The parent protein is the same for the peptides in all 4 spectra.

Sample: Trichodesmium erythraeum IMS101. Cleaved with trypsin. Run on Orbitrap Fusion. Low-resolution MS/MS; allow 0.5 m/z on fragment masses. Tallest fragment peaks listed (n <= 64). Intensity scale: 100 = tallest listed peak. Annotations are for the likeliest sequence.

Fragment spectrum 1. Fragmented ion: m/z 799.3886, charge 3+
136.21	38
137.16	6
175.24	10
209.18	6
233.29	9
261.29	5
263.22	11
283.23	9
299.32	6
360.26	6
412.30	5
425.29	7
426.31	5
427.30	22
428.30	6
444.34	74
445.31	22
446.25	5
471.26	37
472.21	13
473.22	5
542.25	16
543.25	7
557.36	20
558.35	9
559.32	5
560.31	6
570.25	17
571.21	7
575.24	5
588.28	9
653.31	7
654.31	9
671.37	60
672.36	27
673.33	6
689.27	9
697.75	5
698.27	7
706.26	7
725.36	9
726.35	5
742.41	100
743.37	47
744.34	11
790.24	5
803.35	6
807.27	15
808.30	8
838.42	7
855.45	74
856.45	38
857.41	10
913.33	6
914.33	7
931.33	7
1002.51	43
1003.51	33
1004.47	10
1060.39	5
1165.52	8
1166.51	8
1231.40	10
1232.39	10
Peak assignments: 136.21 Y immonium; 175.24 y(1); 427.30 y(4)-NH3; 444.34 y(4); 445.31 y(4) isotope; 471.26 b(4)-H2O; 472.21 b(4)-H2O isotope; 557.36 y(5); 558.35 y(5) isotope; 560.31 a(5); 570.25 b(5)-H2O; 571.21 b(5)-H2O isotope; 588.28 b(5); 653.31 y(6)-H2O; 654.31 y(6)-NH3; 671.37 y(6); 672.36 y(6) isotope; 689.27 b(6); 697.75 b(12)^2; 725.36 y(7)-NH3; 742.41 y(7); 743.37 y(7) isotope; 803.35 b(7); 838.42 y(8)-NH3; 855.45 y(8); 856.45 y(8) isotope; 913.33 b(8)-H2O; 914.33 b(8)-NH3; 931.33 b(8); 1002.51 y(9); 1003.51 y(9) isotope; 1060.39 b(9); 1165.52 y(10); 1166.51 y(10) isotope; 1231.40 b(11); 1232.39 b(11) isotope
Putative peptide: EPFDVTNQEGNYFLANLPATR (firm)

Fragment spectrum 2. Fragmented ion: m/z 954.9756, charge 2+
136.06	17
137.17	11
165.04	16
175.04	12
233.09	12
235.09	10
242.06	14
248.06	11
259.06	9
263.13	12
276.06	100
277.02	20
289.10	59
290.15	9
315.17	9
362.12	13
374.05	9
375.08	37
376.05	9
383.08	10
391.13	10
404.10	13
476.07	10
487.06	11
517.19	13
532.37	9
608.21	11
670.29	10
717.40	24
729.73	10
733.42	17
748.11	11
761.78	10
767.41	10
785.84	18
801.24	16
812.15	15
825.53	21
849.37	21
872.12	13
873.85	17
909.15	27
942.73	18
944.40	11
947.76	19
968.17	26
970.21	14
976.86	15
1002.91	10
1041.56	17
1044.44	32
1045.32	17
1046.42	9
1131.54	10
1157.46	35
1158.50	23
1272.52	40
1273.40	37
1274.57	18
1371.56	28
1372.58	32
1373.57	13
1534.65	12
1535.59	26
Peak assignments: 136.06 Y immonium; 175.04 y(1); 248.06 a(2); 259.06 b(2)-NH3; 276.06 b(2); 289.10 y(2); 375.08 b(3); 376.05 b(3) isotope; 404.10 y(3); 517.19 y(4); 670.29 y(6)-NH3; 801.24 y(7); 1044.44 y(9); 1045.32 y(9) isotope; 1157.46 y(10); 1158.50 y(10) isotope; 1272.52 y(11); 1273.40 y(11) isotope; 1371.56 y(12); 1534.65 y(13)
Putative peptide: FQVYVDLNENGILDNR (firm)

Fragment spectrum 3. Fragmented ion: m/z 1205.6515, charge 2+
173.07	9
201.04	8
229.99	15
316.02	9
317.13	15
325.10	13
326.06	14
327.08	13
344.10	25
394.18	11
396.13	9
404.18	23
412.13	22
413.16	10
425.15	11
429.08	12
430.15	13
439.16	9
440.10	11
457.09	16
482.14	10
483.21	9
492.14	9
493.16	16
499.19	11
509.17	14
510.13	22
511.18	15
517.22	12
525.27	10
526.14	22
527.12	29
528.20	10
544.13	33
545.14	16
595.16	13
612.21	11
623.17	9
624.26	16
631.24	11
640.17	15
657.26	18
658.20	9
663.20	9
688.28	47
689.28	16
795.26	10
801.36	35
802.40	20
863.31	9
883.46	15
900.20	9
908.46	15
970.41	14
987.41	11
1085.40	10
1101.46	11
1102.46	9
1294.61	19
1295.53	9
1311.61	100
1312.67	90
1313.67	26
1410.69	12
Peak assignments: 173.07 a(2); 201.04 b(2); 316.02 b(3); 317.13 y(3); 404.18 y(4); 412.13 b(4)-H2O; 430.15 b(4); 499.19 y(5)-H2O; 517.22 y(5); 526.14 b(5)-H2O; 527.12 b(5)-NH3; 528.20 b(5)-NH3 isotope; 544.13 b(5); 545.14 b(5) isotope; 631.24 y(6); 640.17 b(6)-NH3; 657.26 b(6); 658.20 b(6) isotope; 688.28 y(7); 689.28 y(7) isotope; 801.36 y(8); 802.40 y(8) isotope; 883.46 y(9)-NH3; 987.41 y(10); 1101.46 y(11); 1102.46 y(11) isotope; 1294.61 y(13)-NH3; 1295.53 y(13)-NH3 isotope; 1311.61 y(13); 1312.67 y(13) isotope; 1410.69 y(14)
Putative peptide: SIDNNIGGQTVPLNSVLGNISGIK (firm)

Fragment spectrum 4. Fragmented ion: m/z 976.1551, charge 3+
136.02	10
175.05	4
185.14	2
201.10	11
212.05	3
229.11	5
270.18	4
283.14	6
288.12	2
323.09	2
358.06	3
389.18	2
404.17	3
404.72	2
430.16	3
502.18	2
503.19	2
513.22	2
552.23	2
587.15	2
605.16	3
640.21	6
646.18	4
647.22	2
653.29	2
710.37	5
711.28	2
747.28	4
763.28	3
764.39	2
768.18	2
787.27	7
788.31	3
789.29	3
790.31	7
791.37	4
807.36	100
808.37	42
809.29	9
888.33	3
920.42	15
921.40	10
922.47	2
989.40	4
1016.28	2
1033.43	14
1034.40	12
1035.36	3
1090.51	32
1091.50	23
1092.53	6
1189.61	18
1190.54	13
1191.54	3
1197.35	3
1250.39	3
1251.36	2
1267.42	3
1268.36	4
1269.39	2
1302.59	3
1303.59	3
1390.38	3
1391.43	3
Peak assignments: 136.02 Y immonium; 175.05 y(1); 201.10 a(2); 229.11 b(2); 270.18 y(2)-H2O; 288.12 y(2); 358.06 b(3); 389.18 y(3); 404.17 y(7)^2; 552.23 y(4); 640.21 b(6); 653.29 y(5); 710.37 y(6); 711.28 y(6) isotope; 787.27 b(7); 788.31 b(7) isotope; 789.29 y(7)-H2O; 790.31 y(7)-NH3; 791.37 y(7)-NH3 isotope; 807.36 y(7); 808.37 y(7) isotope; 888.33 b(8); 920.42 y(8); 921.40 y(8) isotope; 1033.43 y(9); 1090.51 y(10); 1091.50 y(10) isotope; 1189.61 y(11); 1190.54 y(11) isotope; 1302.59 y(12); 1303.59 y(12) isotope; 1390.38 b(13)
Putative peptide: DIEPNAFTDTNGDYAIVGLLPGTYTLR (firm)

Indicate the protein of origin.
Cna B-type (Tery_3498, Q10YT6).